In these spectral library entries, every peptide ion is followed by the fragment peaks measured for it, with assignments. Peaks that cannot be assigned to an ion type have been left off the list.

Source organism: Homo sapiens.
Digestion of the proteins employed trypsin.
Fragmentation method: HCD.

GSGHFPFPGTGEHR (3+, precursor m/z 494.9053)
110.073 28 imm. H
120.082 82 imm. F
155.083 13 int(PG)
175.121 51 y1+
195.091 12 int(GH)
217.136 34 int(FP-CO)
245.131 14 int(FP)
285.137 8 int(HF)
291.146 25 y5-H2O++
292.138 12 b6++
300.152 10 y5++
312.181 79 y2+
339.144 13 b4+
342.160 15 int(GHF)
368.186 29 y7-H2O++
377.189 36 y7++
458.219 22 a5+
468.205 14 b5-H2O+
486.215 48 b5+
498.247 47 y4+
555.270 11 a6+
565.258 9 b6-H2O+
579.258 10 int(PGTGEH)
583.271 32 b6+
599.296 45 y5+
638.305 31 y6-H2O+
656.318 100 y6+
702.342 20 a7+
712.324 13 b7-H2O+
730.339 50 b7+
735.360 46 y7-H2O+
753.372 94 y7+
Certainty: 99%